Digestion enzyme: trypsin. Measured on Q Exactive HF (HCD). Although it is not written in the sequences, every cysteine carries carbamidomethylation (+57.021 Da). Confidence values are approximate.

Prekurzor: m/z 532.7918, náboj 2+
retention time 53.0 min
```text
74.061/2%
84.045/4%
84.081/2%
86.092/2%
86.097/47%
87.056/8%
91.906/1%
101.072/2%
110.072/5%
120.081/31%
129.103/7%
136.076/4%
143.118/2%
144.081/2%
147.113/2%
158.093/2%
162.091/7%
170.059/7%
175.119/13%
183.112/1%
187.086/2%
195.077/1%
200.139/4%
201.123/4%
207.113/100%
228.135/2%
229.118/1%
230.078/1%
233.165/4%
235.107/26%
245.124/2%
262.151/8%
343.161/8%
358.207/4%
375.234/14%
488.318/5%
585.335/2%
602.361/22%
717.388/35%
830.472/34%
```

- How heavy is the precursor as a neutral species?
  Taking the proton mass 1.00728 off the m/z and then multiplying by 2 gives 1063.569 Da.

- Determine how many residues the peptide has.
  The peptide has 9 residues.

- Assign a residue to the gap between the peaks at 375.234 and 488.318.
  The interval measures 113.084 and matches leucine or isoleucine (L/I), residue mass 113.084.

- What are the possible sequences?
  SFLDNILSR (prob. 99%)

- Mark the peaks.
  207.11  a2
86.10  L/I immonium
717.39  y6
830.47  y7
120.08  F immonium
235.11  b2
602.36  y5
375.23  y3
175.12  y1
262.15  y2
343.16  internal LDN
87.06  N immonium
488.32  y4
358.21  y3-NH3
201.12  internal LS
200.14  internal NI-CO
158.09  y1-NH3
585.34  y5-NH3
228.14  internal NI
245.12  y2-NH3
229.12  internal LD
230.08  internal DN
183.11  internal LS-H2O

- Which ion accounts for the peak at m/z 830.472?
  The ion at m/z 830.472 is y7, corresponding to the last 7 residues (LDNILSR), charge 1+.

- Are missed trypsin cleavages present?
  None.